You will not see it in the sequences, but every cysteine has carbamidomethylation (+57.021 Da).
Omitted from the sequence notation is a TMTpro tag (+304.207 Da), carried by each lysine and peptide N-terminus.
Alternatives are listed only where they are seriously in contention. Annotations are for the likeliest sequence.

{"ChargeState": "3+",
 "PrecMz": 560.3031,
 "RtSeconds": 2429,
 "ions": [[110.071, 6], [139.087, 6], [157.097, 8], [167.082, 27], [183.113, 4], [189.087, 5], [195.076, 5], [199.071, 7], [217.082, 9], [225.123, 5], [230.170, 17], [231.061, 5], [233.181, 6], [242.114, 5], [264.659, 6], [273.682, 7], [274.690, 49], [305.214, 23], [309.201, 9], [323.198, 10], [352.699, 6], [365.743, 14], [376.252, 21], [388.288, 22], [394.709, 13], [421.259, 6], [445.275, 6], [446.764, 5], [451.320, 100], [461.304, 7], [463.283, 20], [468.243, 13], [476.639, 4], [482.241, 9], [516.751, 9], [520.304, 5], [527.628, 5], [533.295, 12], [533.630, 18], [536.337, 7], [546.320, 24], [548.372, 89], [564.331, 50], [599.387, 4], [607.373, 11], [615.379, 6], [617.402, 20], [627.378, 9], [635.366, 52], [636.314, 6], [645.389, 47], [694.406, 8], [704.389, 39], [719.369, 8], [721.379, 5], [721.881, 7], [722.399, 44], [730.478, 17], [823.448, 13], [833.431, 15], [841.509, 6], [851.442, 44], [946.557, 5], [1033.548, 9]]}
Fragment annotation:
mz,ion
189.087,int. ST
199.071,int. SE-H2O
217.082,int. SE
274.690,y2^2
305.214,intact tag
309.201,y3-H3PO4^2
365.743,y4-H3PO4^2
376.252,b1
445.275,b2-H2O
451.320,y1
463.283,b2
536.337,a3
546.320,b3-H2O
548.372,y2
564.331,b3
607.373,a4
635.366,b4
694.406,a5
704.389,b5-H2O
722.399,b5
730.478,y4-H3PO4
823.448,a6
833.431,b6-H2O
851.442,b6
946.557,y6-H3PO4
1033.548,b8-H3PO4
Assignment: ASTASELS[Phospho]PK
Reliability: confident, 99%
Mods: phosphorylation on S8 | Calculated mass: 1677.8836 Da | Error: +2.3 ppm | Cleavages seen: 8 of 9 | Cleavage: one end was not made by the enzyme

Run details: The sample analysed here came from Homo sapiens. Recorded for this sample: strain: HEC-50B; material: cells; time: 12 days culture; extract: phosphopeptides (Fe-NTA enrichment); mixed conditions: wild type and MAPK14 knockout, 2D monolayer and 3D spheroid; fraction: 2. Proteolytic enzyme: trypsin. Spectra were acquired by HCD fragmentation; the instrument was Orbitrap Exploris 480.